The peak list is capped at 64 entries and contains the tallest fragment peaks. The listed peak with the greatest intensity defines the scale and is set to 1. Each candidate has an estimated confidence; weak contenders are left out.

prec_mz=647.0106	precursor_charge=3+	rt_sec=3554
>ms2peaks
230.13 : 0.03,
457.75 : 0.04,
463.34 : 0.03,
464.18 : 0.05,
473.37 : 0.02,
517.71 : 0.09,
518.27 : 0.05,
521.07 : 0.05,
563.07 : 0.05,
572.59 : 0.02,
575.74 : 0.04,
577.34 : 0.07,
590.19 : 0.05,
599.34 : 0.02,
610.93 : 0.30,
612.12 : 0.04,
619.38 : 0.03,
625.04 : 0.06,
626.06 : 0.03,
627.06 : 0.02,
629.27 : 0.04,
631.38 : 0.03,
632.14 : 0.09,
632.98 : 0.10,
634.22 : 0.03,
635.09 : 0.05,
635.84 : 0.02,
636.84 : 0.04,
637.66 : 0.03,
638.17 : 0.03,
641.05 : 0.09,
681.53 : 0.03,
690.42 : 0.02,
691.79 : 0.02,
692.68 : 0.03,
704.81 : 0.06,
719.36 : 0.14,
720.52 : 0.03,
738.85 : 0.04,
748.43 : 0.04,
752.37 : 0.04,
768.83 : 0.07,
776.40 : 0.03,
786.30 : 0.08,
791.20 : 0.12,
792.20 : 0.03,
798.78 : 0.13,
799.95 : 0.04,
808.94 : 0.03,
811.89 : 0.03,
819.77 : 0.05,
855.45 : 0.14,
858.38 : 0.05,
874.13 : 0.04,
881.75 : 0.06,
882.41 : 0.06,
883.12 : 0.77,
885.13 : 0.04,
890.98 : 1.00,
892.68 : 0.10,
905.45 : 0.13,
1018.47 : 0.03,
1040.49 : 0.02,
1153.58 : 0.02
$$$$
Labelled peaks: none made
Assignment: no confident match

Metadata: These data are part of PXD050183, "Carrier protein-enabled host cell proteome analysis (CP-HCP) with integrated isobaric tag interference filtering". The sample was obtained from Escherichia coli. Experimental condition: strain: DH5-alpha; material: cell lysate digest; medium: LB broth. Protease for the digest: trypsin. These are CID spectra acquired on Orbitrap Fusion. Fragments were measured at unit resolution, so match them within 0.5 m/z.